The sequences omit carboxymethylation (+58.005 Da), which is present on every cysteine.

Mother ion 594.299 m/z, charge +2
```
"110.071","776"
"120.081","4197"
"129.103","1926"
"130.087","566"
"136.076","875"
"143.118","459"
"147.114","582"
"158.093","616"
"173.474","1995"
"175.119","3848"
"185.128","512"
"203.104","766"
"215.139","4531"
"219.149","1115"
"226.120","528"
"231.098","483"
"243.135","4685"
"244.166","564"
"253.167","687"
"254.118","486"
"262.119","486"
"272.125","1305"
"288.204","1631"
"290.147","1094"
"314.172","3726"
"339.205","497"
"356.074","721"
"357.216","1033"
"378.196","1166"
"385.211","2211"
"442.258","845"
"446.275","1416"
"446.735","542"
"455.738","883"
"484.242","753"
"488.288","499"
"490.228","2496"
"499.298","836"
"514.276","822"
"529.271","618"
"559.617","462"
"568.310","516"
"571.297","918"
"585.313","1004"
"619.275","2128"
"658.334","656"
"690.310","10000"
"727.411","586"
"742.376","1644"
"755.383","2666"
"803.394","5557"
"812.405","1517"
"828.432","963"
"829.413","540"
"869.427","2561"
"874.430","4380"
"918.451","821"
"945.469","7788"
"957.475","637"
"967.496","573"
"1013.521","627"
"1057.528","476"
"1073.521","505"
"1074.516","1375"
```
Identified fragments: 175.119 [y(1)], 290.147 [y(2)], 490.228 [y(4)], 619.275 [y(5)], 690.310 [y(6)], 803.394 [y(7)], 874.430 [y(8)], 945.469 [y(9)], 1074.516 [y(10)], 243.135 [b(2)], 314.172 [b(3)], 385.211 [b(4)], 158.093 [y(1)-NH3], 215.139 [a(2)], 357.216 [a(4)], 185.128 [AI internal], 272.125 [EAA internal]
Putative peptide: LEAAIAEAEDR
Confidence: near certain, 99%
Modifications: none; Calculated mass: 1186.5830 Da; Share of listed intensity explained: 56%; Cleavages seen: 9 of 10

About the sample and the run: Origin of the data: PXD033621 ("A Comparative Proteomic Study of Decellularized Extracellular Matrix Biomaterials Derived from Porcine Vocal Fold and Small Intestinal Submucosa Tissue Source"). The material is from Sus scrofa. Recorded for this sample: material: vocal fold; treatment: decellularized. Proteolysis: trypsin. Mass spectrometer: Orbitrap Fusion.